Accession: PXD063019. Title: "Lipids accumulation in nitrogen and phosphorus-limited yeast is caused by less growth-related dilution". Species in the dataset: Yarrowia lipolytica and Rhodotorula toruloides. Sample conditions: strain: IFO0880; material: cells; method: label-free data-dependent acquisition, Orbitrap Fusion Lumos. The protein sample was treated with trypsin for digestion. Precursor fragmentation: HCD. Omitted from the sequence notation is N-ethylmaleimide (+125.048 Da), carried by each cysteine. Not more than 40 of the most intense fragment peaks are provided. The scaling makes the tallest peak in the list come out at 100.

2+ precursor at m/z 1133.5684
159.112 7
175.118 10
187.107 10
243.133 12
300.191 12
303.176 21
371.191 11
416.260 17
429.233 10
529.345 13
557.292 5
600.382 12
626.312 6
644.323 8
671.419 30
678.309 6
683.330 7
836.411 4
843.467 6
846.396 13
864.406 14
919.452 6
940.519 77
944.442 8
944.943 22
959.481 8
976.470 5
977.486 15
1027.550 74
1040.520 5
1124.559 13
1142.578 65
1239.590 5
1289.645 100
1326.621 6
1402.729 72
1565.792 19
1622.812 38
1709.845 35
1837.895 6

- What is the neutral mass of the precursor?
  Neutral mass = 2 × (m/z − 1.00728) = 2265.122 Da.

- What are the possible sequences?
  SVLEQSGYLFDSPGDAALIQR - near certain, 99%

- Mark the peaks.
  175.118	y1 +R
303.176	y2 +Q
416.260	y3 +I
529.345	y4 +L
600.382	y5 +A
671.419	y6 +A
843.467	y8 +GD
940.519	y9 +P
1027.550	y10 +S
1142.578	y11 +D
1289.645	y12 +F
1402.729	y13 +L
1565.792	y14 +Y
1622.812	y15 +G
1709.845	y16 +S
1837.895	y17 +Q
919.452	y17^2+
1040.520	y19^2+ +LE
187.107	b2 +SV
300.191	b3 +L
429.233	b4 +E
557.292	b5 +Q
644.323	b6 +S
864.406	b8 +GY
977.486	b9 +L
1124.559	b10 +F
1239.590	b11 +D
1326.621	b12 +S
626.312	b6-18
683.330	b7-18
846.396	b8-18
959.481	b9-18
159.112	a2
836.411	a8
243.133	internal LE
371.191	internal LEQ

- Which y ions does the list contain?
  y1, y2, y3, y4, y5, y6, y8, y9, y10, y11, y12, y13, y14, y15, y16, y17 and y19.

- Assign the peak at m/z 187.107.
  The ion observed at m/z 187.107 is b2. It represents the first 2 residues (SV), charge 1+.

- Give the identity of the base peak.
  That peak, m/z 1289.645, is y12: the last 12 residues (FDSPGDAALIQR), charge 1+.